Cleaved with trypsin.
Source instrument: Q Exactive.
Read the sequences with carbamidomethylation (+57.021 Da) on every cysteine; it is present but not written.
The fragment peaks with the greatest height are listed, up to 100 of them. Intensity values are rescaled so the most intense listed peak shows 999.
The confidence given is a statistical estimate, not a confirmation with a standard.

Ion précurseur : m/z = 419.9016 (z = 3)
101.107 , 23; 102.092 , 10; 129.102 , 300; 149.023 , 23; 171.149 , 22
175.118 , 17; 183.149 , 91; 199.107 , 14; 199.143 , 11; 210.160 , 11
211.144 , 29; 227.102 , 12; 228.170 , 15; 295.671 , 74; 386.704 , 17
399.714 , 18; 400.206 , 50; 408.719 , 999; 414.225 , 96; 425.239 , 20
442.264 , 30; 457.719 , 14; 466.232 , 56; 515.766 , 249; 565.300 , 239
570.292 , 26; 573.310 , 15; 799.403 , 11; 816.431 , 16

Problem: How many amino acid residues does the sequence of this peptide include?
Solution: 11 amino acid residues.

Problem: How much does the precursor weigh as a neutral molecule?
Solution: The value is 1256.683 Da, the product of (m/z − 1.00728) and 3.

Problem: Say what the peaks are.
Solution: 175.12: y1 +R; 295.67: y5++; 816.43: y7 +PE; 408.72: y7++; 466.23: y8++ +D; 515.77: y9++ +V; 565.30: y10++ +V; 228.17: b2 +KV; 442.26: b4 +VD; 573.31: y5-NH3; 799.40: y7-NH3; 399.71: y7-H2O++; 400.21: y7-NH3++; 457.72: y8-NH3++; 210.16: b2-H2O; 211.14: b2-NH3; 425.24: b4-NH3; 101.11: a1; 414.23: prec-NH3+++; 171.15: internal VV-CO; 199.11: internal PE-CO; 199.14: internal VV; 227.10: internal PE

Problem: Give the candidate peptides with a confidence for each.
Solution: KVVDPETGRTR, probability 99%

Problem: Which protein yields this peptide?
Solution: ADP-ribosylation factor-like protein 6-interacting protein 4 (ARL6IP4, Q66PJ3, Homo sapiens), residues 186 to 196 (not unique: other genes encoding it, 1).

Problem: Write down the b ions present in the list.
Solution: b2 and b4.